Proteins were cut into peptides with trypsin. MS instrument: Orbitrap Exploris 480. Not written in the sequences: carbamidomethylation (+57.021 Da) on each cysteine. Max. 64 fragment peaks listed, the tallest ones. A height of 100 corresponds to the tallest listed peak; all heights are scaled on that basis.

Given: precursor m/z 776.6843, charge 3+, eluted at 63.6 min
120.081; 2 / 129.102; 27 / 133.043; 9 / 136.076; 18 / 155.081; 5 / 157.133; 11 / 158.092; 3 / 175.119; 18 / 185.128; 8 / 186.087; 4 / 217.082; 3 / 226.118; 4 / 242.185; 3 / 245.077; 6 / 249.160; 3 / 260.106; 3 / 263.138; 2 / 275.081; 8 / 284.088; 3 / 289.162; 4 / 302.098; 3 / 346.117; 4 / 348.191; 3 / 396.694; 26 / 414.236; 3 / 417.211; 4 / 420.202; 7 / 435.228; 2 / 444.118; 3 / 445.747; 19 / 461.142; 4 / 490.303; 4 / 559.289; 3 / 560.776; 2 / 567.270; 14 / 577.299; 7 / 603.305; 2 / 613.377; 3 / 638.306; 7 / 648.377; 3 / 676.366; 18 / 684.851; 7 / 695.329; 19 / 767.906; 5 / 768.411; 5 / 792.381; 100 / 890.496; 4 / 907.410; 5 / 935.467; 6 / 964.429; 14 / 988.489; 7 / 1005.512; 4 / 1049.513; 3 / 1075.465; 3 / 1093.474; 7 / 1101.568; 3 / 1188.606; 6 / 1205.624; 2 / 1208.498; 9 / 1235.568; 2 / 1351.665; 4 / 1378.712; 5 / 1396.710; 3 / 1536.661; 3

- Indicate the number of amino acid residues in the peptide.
  21 residues.

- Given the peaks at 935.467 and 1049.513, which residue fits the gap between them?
  A gap of 114.046 fits asparagine (N), residue mass 114.043.

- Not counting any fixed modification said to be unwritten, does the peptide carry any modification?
  Nope.

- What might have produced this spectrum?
  GDIKYVVCNADEGDPGAFMNR
Est. probability: 0.99

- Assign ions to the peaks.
  - imm(F), 120.081
- imm(C(cam)), 133.043
- imm(Y), 136.076
- PG internal, 155.081
- y(1)-NH3, 158.092
- y(1), 175.119
- NA internal, 186.087
- DE-CO internal, 217.082
- PGA internal, 226.118
- IK internal, 242.185
- DE internal, 245.077
- VC internal, 260.106
- YV internal, 263.138
- CN internal, 275.081
- DEG-H2O internal, 284.088
- y(2), 289.162
- DEG internal, 302.098
- CNA internal, 346.117
- y(7)++, 396.694
- b(4), 414.236
- y(3), 420.202
- CNAD internal, 461.142
- KYVV internal, 490.303
- b(5)-H2O, 559.289
- b(10)++, 560.776
- y(4), 567.270
- b(5), 577.299
- y(5), 638.306
- b(6), 676.366
- y(6), 695.329
- y(7), 792.381
- y(8), 907.410
- b(8), 935.467
- y(9), 964.429
- b(9), 1049.513
- y(10)-H2O, 1075.465
- y(10), 1093.474
- y(11), 1208.498
- b(11), 1235.568
- b(14), 1536.661

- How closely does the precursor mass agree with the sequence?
  Theoretical m/z 776.6843; mass error 0.0 ppm.

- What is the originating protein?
  NADH:ubiquinone oxidoreductase, NADH-binding (51 kD) subunit (Ferpe_0861, H9UBT2), residues 223 to 243.

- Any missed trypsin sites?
  1 skipped, after K4.

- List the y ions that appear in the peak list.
  y1, y2, y3, y4, y5, y6, y7, y8, y9, y10 and y11.